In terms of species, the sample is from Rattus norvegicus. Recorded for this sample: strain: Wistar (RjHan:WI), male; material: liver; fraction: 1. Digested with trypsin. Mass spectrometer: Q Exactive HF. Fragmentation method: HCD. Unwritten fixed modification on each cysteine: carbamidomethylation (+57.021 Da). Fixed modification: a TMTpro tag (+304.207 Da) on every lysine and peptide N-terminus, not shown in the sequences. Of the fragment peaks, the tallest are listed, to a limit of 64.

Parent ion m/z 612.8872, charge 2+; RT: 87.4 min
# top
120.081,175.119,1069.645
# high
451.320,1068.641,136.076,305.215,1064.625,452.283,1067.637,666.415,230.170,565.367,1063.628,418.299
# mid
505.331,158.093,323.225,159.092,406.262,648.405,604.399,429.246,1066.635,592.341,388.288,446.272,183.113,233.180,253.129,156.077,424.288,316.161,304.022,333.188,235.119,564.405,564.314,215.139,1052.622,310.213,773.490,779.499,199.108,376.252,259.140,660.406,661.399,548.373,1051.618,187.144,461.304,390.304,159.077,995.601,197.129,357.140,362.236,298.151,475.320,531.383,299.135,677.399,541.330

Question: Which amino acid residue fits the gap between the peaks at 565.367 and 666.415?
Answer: The gap equals 101.048 and corresponds to threonine (T), which has a residue mass of 101.048.

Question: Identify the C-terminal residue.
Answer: Residue: arginine (R).

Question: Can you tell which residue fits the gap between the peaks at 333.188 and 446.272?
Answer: The gap equals 113.084 and corresponds to leucine or isoleucine (L/I), which has a residue mass of 113.084.

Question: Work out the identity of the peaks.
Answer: imm(F) at 120.08; y1-NH3 at 158.09; y1 at 175.12; y2-NH3 at 259.14; cleaved tag at 305.22; y3-NH3 at 316.16; y3 at 333.19; a1 at 424.29; y4-NH3 at 429.25; y4 at 446.27; b1 at 452.28; b2 at 565.37; b3-H2O at 648.41; y6 at 660.41; b3 at 666.42; y7 at 773.49; b4 at 779.50

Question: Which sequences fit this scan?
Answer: FITILGTR (very strong)

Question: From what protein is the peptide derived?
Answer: Annexin A5 (Anxa5, P14668), residues 192 to 199.

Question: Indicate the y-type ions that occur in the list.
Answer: y1, y3, y4, y6 and y7.